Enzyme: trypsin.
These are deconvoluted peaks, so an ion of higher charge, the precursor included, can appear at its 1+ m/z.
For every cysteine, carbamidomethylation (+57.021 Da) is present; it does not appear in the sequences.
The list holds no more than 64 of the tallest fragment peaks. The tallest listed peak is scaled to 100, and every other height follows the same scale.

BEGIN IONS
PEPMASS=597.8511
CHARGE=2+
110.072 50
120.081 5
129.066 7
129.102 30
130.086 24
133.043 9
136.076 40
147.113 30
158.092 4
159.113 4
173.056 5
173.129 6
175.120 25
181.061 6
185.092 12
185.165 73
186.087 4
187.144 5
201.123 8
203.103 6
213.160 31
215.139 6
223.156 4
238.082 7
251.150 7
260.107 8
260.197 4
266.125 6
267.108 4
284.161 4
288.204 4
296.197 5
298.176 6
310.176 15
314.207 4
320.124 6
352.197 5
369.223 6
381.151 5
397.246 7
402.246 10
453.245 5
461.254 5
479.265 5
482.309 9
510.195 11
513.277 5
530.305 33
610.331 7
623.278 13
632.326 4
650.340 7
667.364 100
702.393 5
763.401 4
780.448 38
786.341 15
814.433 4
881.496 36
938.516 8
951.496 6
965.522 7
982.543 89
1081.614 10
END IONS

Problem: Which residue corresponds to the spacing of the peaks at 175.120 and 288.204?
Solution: Subtraction gives 113.084, which matches the residue mass of leucine or isoleucine (L/I) (113.084).

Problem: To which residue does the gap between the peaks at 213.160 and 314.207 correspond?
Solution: The difference is 101.047, which corresponds to threonine (T), residue mass 101.048.

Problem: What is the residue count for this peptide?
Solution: The peptide has 10 residues.

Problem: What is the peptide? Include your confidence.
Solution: LVTTLHQNLR [99%]

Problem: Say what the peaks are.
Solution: H immonium (110.072), y1-17 (158.092), internal VT-28 (173.129), y1 (175.120), internal TT-18 (185.092), a2 (185.165), internal TL-28 (187.144), internal VT (201.123), internal TT (203.103), b2 (213.160), internal TL (215.139), internal LH-28 (223.156), internal LH (251.150), internal HQ (266.125), y2 (288.204), b3-18 (296.197), b3 (314.207), internal TLH (352.197), b4-18 (397.246), y3 (402.246), internal TTLH (453.245), y4-17 (513.277), y4 (530.305), y5-17 (650.340), y5 (667.364), y6 (780.448), y7 (881.496), y8-17 (965.522), y8 (982.543), y9 (1081.614)

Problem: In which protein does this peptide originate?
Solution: Interleukin enhancer-binding factor 2 homolog (LOC118278802, A0A9R0E6X0, Spodoptera frugiperda), residues 184 to 193 (shared; other genes: 2).

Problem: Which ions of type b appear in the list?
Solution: b2 and b3.

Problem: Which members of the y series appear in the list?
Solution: y1, y2, y3, y4, y5, y6, y7, y8 and y9.

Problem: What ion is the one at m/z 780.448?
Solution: The ion observed at m/z 780.448 is y6. It represents the last 6 residues (LHQNLR), charge 1+.